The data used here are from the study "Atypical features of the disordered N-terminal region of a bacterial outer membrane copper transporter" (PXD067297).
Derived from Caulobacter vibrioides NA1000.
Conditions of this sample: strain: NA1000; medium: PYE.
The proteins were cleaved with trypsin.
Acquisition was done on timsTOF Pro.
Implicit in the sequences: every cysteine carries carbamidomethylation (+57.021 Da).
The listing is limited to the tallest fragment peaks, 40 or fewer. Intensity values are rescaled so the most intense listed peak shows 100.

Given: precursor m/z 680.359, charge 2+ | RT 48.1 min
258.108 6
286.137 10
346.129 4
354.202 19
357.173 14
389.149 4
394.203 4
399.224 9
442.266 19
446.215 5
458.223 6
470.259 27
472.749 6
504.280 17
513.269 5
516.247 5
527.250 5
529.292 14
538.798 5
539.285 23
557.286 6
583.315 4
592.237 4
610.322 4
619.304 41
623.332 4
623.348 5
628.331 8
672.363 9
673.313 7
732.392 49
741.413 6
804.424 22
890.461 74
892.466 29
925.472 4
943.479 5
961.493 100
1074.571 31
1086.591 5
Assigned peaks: 504.280: y4+ | 619.304: y5+ +D | 732.392: y6+ +L | 890.461: y8+ +SA | 961.493: y9+ +A | 1074.571: y10+ +I | 286.137: b3+ +ADV | 399.224: b4+ +I | 470.259: b5+ +A | 557.286: b6+ +S | 628.331: b7+ +A | 741.413: b8+ +L | 943.479: b10+ +DS | 539.285: b6-H2O+ | 610.322: b7-H2O+ | 925.472: b10-H2O+ | 442.266: a5+
Interpretation: ADVIASALDSLER
Confidence in the match: secure
Not ruled out: none found
Chemical formula: C57H98N16O22
Calculated mass: 1358.7042 Da
Explained intensity: 69%
Bond coverage: 8 of 12
Neutral mass: 1358.703 Da
Residues whose order the peaks leave open: A1-V3, L11-R13